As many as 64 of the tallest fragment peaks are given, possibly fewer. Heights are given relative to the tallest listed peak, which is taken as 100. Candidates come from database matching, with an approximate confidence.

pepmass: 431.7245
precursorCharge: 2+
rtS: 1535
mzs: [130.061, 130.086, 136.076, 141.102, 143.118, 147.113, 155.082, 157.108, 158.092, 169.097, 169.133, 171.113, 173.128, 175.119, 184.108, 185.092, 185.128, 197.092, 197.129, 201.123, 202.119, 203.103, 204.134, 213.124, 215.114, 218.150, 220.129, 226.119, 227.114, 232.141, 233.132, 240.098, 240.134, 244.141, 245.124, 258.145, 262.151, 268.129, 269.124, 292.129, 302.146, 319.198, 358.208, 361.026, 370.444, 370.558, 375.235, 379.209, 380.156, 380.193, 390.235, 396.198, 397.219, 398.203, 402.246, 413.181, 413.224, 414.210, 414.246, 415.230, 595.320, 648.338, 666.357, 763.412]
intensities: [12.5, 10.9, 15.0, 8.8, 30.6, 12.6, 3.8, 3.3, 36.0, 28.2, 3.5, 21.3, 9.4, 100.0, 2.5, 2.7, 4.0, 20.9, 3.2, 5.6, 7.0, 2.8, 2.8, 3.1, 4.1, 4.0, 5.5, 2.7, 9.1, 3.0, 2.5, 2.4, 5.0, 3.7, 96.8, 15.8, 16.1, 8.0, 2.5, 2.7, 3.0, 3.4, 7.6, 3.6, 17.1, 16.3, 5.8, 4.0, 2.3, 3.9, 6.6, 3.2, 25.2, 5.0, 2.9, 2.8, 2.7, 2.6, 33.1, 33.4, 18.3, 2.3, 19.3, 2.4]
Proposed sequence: (+42.01)-GPAYGLSR - high
Mass error: -0.0 ppm
Bonds covered: 6 of 7
Measured neutral mass: 861.434 Da
What each peak is: y1 = 175.12; y2-NH3 = 245.12; y1-NH3 = 158.09; y4-NH3 = 415.23; y4-H2O = 414.25; GL-CO internal = 143.12; a2 = 169.10; GL internal = 171.11; b2 = 197.09; y6 = 666.36; y5 = 595.32; y2 = 262.15; GLS internal = 258.15; immonium Y = 136.08; LS-CO internal = 173.13; b3 = 268.13; y3-NH3 = 358.21; y3 = 375.24; LS internal = 201.12; a3 = 240.13; y2-H2O = 244.14; y1-H2O = 157.11; b4-H2O = 413.18; AYG internal = 292.13; y7 = 763.41

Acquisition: Derived from Homo sapiens. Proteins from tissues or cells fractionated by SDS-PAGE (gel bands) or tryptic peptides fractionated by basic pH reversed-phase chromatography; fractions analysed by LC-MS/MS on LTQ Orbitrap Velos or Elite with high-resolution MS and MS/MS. Experimental condition: clinical group: histologically normal; time: fetal; material: heart; extract: SDS-PAGE gel protein fractionation; method: gel fractionation, LTQ Orbitrap Velos; fraction: 21. enzyme=trypsin. Fragmentation: HCD.